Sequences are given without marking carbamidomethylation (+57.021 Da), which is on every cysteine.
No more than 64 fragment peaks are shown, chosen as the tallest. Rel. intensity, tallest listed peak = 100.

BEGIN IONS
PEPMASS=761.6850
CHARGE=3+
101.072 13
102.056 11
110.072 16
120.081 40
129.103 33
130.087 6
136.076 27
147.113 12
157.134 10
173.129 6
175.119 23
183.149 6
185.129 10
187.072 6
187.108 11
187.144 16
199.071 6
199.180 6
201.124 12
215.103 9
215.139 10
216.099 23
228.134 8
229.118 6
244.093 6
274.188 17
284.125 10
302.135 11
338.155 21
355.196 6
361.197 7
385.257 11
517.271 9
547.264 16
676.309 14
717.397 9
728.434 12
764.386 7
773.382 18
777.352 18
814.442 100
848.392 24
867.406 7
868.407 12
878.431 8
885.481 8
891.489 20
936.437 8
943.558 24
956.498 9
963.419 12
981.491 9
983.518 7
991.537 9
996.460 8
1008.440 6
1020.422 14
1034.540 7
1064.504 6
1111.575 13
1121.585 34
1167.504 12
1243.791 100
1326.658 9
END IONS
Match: EAIEKEESTVFGDATEGEWR [90%]
Elemental formula: C98H147N25O38; Theoretical neutral mass: 2282.0339 Da; Explained intensity: 20%; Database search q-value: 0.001; Source protein: Uncharacterized protein (Tb11.01.3070, Q383F0); Precursor neutral mass: 2282.033 Da; Residues the ladder does not order: E1-V10, G17-E18
Peak annotations: 102.056 is a(1), 120.081 is imm(F), 175.119 is y(1), 361.197 is y(2), 547.264 is y(4), 676.309 is y(5), 777.352 is y(6), 848.392 is y(7), 963.419 is y(8), 1020.422 is y(9), 1167.504 is y(10)

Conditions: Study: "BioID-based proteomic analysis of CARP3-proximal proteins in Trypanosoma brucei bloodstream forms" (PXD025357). In terms of species, the sample is from Trypanosoma brucei. The sample: material: cells; time: bloodstream form. The protein sample was treated with trypsin for digestion. Mass spectrometer: Q Exactive. Fragment m/z values are singly charged equivalents where a charge could be assigned, and as recorded otherwise.